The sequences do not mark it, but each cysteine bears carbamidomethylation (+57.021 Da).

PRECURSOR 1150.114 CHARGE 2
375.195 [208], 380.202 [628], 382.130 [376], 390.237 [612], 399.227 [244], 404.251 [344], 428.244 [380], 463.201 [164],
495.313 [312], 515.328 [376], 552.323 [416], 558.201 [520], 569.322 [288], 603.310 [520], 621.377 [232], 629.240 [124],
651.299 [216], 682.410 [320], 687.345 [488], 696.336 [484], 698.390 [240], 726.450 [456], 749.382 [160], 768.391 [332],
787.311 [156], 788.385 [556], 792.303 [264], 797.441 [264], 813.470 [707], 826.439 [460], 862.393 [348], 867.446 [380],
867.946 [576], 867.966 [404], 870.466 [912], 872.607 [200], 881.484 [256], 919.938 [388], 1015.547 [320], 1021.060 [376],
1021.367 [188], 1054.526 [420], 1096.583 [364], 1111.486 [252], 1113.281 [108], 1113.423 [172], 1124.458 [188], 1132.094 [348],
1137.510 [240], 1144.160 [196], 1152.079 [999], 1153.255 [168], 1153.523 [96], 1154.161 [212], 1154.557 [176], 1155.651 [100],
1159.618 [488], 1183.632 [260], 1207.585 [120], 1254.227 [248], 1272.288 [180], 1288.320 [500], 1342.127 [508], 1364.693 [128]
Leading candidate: LENVLLDSEGHIVLTDFGLSK
Conf.: 90%
Other contenders: none
Modified residues: none
Elemental formula: C103H167N25O34
Calculated mass: 2298.2107 Da
Intensity explained: 9%
Cleavages seen: 5 of 20
Protein match: Ribosomal protein S6 kinase alpha-4 (RPS6KA4, O75676)
Precursor neutral mass: 2298.213 Da
Residues the ladder does not order: L1-L5, S8-H11, I12-F17, G18-K21
Peak identities: 404.251 [y4] | 569.322 [b5] | 682.410 [b6] | 749.382 [y7-H2O] | 797.441 [b7] | 867.446 [b8-NH3] | 1207.585 [b11]

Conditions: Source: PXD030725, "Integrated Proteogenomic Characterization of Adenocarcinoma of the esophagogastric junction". The specimen is from Homo sapiens. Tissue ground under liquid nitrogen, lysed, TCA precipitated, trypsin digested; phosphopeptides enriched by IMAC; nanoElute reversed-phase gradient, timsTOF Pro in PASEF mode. Sample conditions: material: esophagogastric junction tissue. The peptides result from digestion with trypsin.